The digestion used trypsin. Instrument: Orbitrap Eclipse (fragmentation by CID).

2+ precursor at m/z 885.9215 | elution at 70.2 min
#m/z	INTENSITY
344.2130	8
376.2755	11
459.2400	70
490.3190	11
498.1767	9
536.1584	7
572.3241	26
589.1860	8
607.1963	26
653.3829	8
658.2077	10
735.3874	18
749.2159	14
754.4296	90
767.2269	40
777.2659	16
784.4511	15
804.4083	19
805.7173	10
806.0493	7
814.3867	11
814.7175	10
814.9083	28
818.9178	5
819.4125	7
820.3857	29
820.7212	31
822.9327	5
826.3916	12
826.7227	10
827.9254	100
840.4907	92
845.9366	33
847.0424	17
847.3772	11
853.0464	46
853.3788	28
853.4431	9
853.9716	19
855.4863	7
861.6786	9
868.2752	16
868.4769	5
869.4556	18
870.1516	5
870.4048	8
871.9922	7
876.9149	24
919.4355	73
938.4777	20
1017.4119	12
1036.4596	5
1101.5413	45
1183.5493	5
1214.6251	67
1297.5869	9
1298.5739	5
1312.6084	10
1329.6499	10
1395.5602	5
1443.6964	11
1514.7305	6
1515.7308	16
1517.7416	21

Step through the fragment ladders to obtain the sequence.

The neutral mass is 1769.828 Da for the 2+ precursor at m/z 885.9215.

y ions, from the C-terminus, starting at water plus a proton (19.018):
y1 376.2755: +357.2577 = K(+229.16)
y2 490.3190: +114.0435 = N
y3 653.3829: +163.0639 = Y
y4 754.4296: +101.0467 = T
y5 869.4556: +115.0260 = D
y6 1036.4596: +167.0040 = S(+79.97)
y8 1312.6084: +276.1488 = a gap, perhaps L/I + Y
From the last y ion to the intact peptide (MH+): 458.23 = a gap, perhaps D + N, after taking off the terminal +229.16

b series, reading in from the N-terminus, initial value a proton (1.007):
b1 344.2130: +343.2057 = N with the terminal +229.16
b2 459.2400: +115.0270 = D
b3 572.3241: +113.0841 = L/I
b4 735.3874: +163.0633 = Y
b? 1017.4119: +282.0245 = a gap, left open
b? 1395.5602: +378.1483 = a gap, left open
What remains between the final b ion and the whole peptide (MH+, less water)? 357.26 = K(+229.16)

It matches [+229.1629]-NDIYS[+79.9663]DTYNK[+229.1629], which is 1769.828 Da by calculation. Note that the steps do not separate L from I.

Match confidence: 0.99
Interpreted peaks: 754.43 is y4, 919.44 is b6-H3PO4, 459.24 is b2, 1214.63 is y8-H3PO4, 1101.54 is y7-H3PO4, 572.32 is b3, 876.91 is parent-H2O^2, 938.48 is y6-H3PO4, 804.41 is b5-H3PO4, 869.46 is y5, 735.39 is b4, 1017.41 is b6, 376.28 is y1, 490.32 is y2, 1329.65 is y9-H3PO4, 1312.61 is y8, 1297.59 is b9-H3PO4, 344.21 is b1, 653.38 is y3, 1183.55 is b8-H3PO4, 1036.46 is y6, 1395.56 is b9